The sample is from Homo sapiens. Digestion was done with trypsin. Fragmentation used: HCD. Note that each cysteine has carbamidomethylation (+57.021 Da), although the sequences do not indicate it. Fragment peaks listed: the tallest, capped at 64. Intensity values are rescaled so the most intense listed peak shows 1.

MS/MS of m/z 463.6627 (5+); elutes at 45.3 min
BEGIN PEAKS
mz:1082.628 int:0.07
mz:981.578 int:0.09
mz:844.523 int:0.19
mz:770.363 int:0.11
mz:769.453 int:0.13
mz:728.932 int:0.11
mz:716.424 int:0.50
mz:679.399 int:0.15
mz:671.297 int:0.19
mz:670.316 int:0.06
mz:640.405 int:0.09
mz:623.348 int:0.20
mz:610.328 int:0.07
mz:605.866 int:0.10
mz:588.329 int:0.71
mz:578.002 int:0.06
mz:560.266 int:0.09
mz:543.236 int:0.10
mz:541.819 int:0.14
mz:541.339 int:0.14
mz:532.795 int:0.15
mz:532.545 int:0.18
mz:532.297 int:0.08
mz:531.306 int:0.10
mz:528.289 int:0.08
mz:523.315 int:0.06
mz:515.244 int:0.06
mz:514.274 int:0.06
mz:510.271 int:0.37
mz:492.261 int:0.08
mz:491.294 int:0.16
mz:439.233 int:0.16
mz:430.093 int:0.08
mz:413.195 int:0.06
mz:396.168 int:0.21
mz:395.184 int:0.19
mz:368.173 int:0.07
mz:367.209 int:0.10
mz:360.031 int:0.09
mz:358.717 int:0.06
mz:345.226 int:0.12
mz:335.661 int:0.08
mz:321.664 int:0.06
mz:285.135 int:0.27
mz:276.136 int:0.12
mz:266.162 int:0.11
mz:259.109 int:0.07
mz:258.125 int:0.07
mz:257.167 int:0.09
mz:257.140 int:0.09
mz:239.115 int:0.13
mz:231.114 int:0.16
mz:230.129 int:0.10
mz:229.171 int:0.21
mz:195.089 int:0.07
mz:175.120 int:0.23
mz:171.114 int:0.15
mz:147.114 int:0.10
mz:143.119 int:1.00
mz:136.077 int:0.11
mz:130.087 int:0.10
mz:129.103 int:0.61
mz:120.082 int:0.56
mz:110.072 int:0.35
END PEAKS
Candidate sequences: {"GLQFHFQVFKTHKKGWGLR": 0.99}
PTMs: none | Elemental formula: C111H164N32O23 | Precursor mass error: +5.4 ppm | Stretches of unproven order: G1-L2, Q3-H5, F6-Q7, G17-L18
Fragment matches: 175.120 [y1], 345.226 [y3], 531.306 [y4], 588.329 [y5], 716.424 [y6], 358.717 [y6^2+], 844.523 [y7], 981.578 [y8], 491.294 [y8^2+], 1082.628 [y9], 541.819 [y9^2+], 605.866 [y10^2+], 679.399 [y11^2+], 728.932 [y12^2+], 578.002 [y14^3+], 171.114 [b2], 143.119 [a2], 239.115 [internal-TH], 257.140 [internal-FH-CO], 266.162 [internal-HK], 276.136 [internal-QF], 285.135 [internal-FH], 367.209 [internal-KTH], 413.195 [internal-QFH], 560.266 [internal-QFHF], 110.072 [imm H], 120.082 [imm F]